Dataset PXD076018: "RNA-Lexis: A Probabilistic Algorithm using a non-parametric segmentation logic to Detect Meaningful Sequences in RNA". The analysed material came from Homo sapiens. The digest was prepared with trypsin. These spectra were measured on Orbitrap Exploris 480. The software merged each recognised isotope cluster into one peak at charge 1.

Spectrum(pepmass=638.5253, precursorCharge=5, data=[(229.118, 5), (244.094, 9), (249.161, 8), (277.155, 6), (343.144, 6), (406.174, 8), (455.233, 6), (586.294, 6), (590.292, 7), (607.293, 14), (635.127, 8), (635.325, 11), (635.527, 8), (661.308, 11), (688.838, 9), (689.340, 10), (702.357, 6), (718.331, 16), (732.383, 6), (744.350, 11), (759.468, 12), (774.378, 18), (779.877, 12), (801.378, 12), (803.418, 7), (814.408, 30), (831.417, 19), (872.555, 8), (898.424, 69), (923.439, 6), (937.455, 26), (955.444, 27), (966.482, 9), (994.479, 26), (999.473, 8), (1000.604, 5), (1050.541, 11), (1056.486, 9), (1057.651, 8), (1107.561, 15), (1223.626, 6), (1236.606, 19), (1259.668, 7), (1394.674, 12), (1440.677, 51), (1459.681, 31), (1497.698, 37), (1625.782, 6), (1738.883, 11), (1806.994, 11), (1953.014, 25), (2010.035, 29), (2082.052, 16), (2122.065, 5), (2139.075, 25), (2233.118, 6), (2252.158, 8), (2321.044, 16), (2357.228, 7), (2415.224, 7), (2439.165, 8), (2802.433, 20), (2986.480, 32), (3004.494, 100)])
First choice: (cam)-ALSDHHIYLEGTLLKPNMVTPGHAC(cam)TQK
Assignment confidence: 35%
Other candidates: ALSDH(cam)HIYLEGTLLKPNMVTPGHAC(cam)TQK - 15%; ALSDHH(cam)IYLEGTLLKPNMVTPGHAC(cam)TQK - 15%
Neutral mass: 3187.590 Da
Annotation (first sequence): 607.29 y5 | 744.35 y6 +H | 801.38 y7 +G | 898.42 y8 +P | 999.47 y9 +T | 1440.68 y13 | 1953.01 y18 | 2082.05 y19 +E | 732.38 y20^3 +L | 718.33 b6 | 831.42 b7 +I | 994.48 b8 +Y | 1107.56 b9 +L | 1236.61 b10 +E | 1394.67 b12 +GT | 688.84 b12-H2O^2 | 803.42 a7 | 966.48 a8 | 635.13 parent-NH3^5 | 343.14 int PNM | 635.33 parent-NH3^5 iso1 | 635.53 parent-NH3^5 iso2 | 689.34 b12-H2O^2 iso1